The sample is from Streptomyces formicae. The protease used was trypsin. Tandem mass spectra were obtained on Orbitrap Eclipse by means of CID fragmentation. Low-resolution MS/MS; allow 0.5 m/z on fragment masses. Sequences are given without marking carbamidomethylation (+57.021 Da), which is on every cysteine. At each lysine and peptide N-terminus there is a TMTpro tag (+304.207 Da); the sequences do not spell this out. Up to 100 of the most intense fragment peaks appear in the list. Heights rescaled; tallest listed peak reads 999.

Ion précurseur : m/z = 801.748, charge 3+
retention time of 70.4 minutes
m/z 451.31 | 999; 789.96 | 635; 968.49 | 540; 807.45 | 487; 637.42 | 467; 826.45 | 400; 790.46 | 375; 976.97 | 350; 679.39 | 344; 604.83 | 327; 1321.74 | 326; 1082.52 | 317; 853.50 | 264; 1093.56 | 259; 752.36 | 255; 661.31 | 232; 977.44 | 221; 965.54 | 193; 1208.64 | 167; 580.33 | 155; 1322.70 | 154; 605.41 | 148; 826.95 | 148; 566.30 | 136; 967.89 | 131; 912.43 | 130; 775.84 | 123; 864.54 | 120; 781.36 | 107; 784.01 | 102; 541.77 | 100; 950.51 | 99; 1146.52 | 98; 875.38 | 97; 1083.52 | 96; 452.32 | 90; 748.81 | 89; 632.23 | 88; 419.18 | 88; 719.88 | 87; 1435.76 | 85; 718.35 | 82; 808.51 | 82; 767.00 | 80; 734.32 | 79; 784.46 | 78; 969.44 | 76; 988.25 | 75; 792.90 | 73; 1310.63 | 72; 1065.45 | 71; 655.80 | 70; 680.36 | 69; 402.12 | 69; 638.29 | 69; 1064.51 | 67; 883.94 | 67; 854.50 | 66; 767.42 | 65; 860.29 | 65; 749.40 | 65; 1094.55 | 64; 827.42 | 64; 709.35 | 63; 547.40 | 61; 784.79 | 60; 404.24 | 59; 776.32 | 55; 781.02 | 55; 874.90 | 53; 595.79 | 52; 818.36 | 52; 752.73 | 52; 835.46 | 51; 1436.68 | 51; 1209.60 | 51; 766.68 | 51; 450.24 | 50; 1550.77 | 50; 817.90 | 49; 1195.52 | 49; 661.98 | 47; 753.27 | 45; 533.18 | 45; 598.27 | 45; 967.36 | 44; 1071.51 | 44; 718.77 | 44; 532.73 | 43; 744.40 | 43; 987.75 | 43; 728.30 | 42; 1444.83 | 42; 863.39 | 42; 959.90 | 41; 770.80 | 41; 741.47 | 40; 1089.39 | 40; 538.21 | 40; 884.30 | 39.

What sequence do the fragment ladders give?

The precursor appears at m/z 801.748 with charge 3+; its neutral mass is 2402.222 Da.

Beginning at water plus a proton (19.018), read the y ions from the C-terminus:
y1 451.31: +432.29 = K(+304.21)
y2 580.33: +129.02 = E
y3 637.42: +57.09 = G
y4 752.36: +114.94 = D
y5 853.50: +101.14 = T
y6 968.49: +114.99 = D
y7 1082.52: +114.03 = N
y8 1195.52: +113.00 = L/I
y9 1310.63: +115.11 = D
Mass difference, last y ion to MH+: 1092.60 = a gap that this step does not resolve

b series, read from the N-terminus, starting from a proton (1.007):
b1 419.18: +418.17 = N with the terminal +304.21
b2 566.30: +147.12 = F
b3 679.39: +113.09 = L/I
b4 807.45: +128.06 = Q
b5 864.54: +57.09 = G
b6 965.54: +101.00 = T
b7 1093.56: +128.02 = Q
b8 1208.64: +115.08 = D
b9 1321.74: +113.10 = L/I
b10 1435.76: +114.02 = N
b11 1550.77: +115.01 = D

The matched peptide reads NFLQGTQDLNDTDGEK and has a calculated mass of 2402.221 Da. Note that the steps do not separate L from I.

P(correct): 99%
Annotation:
- 419.18: b1
- 451.31: y1
- 452.32: y1 isotope
- 541.77: y7++
- 566.30: b2
- 580.33: y2
- 598.27: y8++
- 604.83: b8++
- 637.42: y3
- 638.29: y3 isotope
- 655.80: y9++
- 661.31: b9++ or b3-H2O
- 679.39: b3
- 680.36: b3 isotope
- 718.35: b10++
- 719.88: y10++
- 752.36: y4
- 767.00: b11-H2O++
- 775.84: b11++
- 789.96: y12-H2O++
- 807.45: b4
- 808.51: b4 isotope
- 826.45: b12++
- 835.46: y5-H2O
- 853.50: y5
- 854.50: y5 isotope
- 864.54: b5
- 875.38: b13-H2O++ or b13-NH3++
- 883.94: b13++
- 912.43: b14++
- 950.51: y6-H2O
- 965.54: b6
- 967.89: b15-H2O++
- 968.49: y6
- 969.44: y6 isotope
- 976.97: b15++
- 1064.51: y7-H2O
- 1065.45: y7-NH3
- 1082.52: y7
- 1083.52: y7 isotope
- 1093.56: b7
- 1094.55: b7 isotope
- 1195.52: y8
- 1208.64: b8
- 1209.60: b8 isotope
- 1310.63: y9
- 1321.74: b9
- 1322.70: b9 isotope
- 1435.76: b10
- 1436.68: b10 isotope
- 1550.77: b11